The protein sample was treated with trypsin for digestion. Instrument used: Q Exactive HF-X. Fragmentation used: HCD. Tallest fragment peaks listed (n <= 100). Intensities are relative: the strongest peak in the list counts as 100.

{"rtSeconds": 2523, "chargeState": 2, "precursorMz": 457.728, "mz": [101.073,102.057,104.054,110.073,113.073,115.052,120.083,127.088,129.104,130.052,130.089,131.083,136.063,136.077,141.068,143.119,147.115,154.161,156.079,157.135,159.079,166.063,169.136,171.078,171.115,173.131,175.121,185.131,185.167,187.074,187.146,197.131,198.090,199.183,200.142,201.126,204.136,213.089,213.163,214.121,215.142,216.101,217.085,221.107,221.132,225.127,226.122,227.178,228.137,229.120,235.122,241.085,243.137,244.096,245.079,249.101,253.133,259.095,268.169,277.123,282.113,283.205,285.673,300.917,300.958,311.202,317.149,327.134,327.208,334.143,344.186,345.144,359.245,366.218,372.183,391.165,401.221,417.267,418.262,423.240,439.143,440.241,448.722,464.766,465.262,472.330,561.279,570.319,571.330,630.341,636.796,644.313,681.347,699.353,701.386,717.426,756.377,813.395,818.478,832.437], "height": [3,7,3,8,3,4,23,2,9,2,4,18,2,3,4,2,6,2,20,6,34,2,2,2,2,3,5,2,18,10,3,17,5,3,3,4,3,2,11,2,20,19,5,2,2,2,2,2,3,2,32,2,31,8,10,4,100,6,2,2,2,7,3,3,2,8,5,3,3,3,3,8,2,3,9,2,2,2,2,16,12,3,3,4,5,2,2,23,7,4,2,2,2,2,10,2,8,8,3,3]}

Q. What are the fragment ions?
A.
102.057	immonium E
110.073	immonium H
115.052	int(GG)
120.083	immonium F
131.083	a2
141.068	b2-H2O
143.119	int(GL-CO)
156.079	y1
159.079	b2
171.115	int(GL)
187.074	int(GE)
198.090	b3-H2O
216.101	b3
235.122	y2-H2O
244.096	int(GGE)
253.133	y2
268.169	int(GLP)
277.123	int(EF)
317.149	a4
327.134	b4-H2O
334.143	int(GEF)
345.144	b4
366.218	y3
391.165	int(GGEF)
423.240	y4
448.722	p-H2O++
644.313	b7-H2O
681.347	y6-H2O
699.353	y6
756.377	y7
813.395	y8

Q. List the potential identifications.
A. TGGEFGLPH (secure, 99%)